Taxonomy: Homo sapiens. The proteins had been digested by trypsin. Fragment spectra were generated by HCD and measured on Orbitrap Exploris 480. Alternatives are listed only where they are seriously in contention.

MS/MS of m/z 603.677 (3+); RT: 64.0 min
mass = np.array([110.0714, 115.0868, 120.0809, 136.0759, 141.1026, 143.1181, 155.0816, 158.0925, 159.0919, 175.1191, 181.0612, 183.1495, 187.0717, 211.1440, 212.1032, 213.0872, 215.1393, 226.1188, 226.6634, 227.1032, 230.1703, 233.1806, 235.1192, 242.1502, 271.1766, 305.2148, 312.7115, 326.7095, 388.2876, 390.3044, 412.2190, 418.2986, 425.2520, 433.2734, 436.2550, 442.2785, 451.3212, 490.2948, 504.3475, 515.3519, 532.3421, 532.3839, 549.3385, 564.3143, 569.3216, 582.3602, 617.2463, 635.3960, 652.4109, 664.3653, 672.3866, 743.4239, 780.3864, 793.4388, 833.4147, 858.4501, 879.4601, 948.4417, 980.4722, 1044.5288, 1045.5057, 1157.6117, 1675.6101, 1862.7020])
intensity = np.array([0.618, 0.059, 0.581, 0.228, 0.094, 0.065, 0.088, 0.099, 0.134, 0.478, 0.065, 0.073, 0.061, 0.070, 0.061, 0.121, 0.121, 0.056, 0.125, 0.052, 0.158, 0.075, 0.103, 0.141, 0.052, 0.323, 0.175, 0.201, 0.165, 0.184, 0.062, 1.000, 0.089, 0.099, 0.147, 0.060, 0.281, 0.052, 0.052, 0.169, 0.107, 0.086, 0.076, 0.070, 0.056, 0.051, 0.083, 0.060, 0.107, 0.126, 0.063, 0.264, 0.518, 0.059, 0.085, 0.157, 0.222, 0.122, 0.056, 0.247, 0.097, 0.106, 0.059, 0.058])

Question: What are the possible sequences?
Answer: [TMTpro]-LPHLWDAMVGPLR, probability 0.99

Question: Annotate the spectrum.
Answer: 110.07 imm H, 155.08 internal GP, 158.09 y(1)-17, 159.09 imm W, 175.12 y(1), 183.15 internal PL-28, 187.07 internal DA, 211.14 internal PL, 235.12 internal PH, 271.18 y(5)(2+), 305.21 whole tag, 326.71 b(3)(2+), 390.30 a(1), 418.30 b(1), 425.25 y(4)-17, 442.28 y(4), 515.35 b(2), 569.32 b(7)(2+), 652.41 b(3), 672.39 y(6), 743.42 y(7), 858.45 y(8), 1044.53 y(9), 1157.61 y(10)

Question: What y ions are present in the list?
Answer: y1, y4, y5, y6, y7, y8, y9 and y10.